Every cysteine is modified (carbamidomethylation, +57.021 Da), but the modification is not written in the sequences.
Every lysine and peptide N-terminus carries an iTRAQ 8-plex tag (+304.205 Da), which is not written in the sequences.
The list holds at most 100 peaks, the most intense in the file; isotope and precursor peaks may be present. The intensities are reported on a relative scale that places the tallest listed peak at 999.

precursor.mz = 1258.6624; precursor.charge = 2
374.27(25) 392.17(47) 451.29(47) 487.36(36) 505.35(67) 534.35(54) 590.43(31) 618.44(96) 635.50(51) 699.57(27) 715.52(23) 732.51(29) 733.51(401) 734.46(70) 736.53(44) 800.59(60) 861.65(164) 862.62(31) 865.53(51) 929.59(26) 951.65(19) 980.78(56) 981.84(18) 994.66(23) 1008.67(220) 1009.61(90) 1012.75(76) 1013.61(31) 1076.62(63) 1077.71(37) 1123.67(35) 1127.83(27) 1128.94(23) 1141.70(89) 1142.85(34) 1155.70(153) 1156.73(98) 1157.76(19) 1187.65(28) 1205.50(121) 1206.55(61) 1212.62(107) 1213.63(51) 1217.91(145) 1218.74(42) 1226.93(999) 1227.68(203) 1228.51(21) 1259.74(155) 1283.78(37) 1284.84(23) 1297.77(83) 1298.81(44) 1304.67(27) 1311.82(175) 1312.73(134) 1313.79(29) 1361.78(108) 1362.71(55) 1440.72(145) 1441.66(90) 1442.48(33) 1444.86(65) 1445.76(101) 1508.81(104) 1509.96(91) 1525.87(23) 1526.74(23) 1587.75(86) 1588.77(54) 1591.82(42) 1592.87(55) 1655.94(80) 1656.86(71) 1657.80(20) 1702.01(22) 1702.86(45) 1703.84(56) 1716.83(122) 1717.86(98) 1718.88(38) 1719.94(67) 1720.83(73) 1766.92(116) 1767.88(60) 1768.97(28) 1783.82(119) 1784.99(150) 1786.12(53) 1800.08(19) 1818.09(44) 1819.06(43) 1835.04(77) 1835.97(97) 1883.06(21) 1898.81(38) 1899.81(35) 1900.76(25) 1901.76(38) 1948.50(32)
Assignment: SLIDQFFGVEFETTM[Oxidation]K
Estimated probability: 0.99
Calculated mass: 2515.3130 Da
Precursor mass error: -1.1 ppm
Intensity explained: 54%
Bond coverage: 14 of 15
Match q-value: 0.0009
Source protein: Ubiquitin carboxyl-terminal hydrolase (Usp14, Q5U2N2)
Location: 241-256
Order taken from the database: T14-M15
Assigned peaks:
| m/z | ion |
|---|---|
| 733.51 | b4 |
| 1008.67 | b6 |
| 1311.82 | b9 |
| 861.65 | b5 |
| 1155.70 | b7 |
| 1784.99 | y12 isotope |
| 1440.72 | b10 |
| 1312.73 | b9 isotope |
| 1716.83 | b12 |
| 1205.50 | y7 |
| 1783.82 | y12 |
| 1766.92 | y12-17 |
| 1361.78 | y9 |
| 1212.62 | b8 |
| 1508.81 | y10 |
| 1156.73 | b7 isotope |
| 1717.86 | b12 isotope |
| 618.44 | b3 |
| 1509.96 | y10 isotope |
| 1441.66 | b10 isotope |
| 1009.61 | b6 isotope |
| 1587.75 | b11 |
| 1655.94 | y11 |
| 1656.86 | y11 isotope |
| 734.46 | b4 isotope |
| 505.35 | b2 |
| 1076.62 | y6 |
| 1206.55 | y7 isotope |
| 800.59 | y4 |
| 1767.88 | y12-17 isotope |
| 1362.71 | y9 isotope |
| 1588.77 | b11 isotope |
| 1213.63 | b8 isotope |
| 451.29 | y1 |
| 392.17 | b1 |
| 1818.09 | b13 |
| 1819.06 | b13 isotope |
| 1077.71 | y6 isotope |
| 1283.78 | a9 |
| 487.36 | b2-18 |
| 862.62 | b5 isotope |
| 590.43 | a3 |
| 1187.65 | y7-18 |
| 699.57 | y3 |
| 1127.83 | a7 |
| 1304.67 | y8 |
| 929.59 | y5 |
| 715.52 | b4-18 |
| 1800.08 | b13-18 |

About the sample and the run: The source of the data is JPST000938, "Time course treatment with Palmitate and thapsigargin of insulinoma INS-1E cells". Sample: Rattus rattus. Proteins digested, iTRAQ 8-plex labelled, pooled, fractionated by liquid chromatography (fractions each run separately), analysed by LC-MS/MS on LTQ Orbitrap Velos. Experimental condition: material: INS-1E insulinoma cells; strain: INS-1E. Enzyme used for proteolysis: trypsin. For these measurements the instrument was LTQ Orbitrap Velos and fragmentation was done by CID. Fragments were measured at unit resolution, so match them within 0.5 m/z.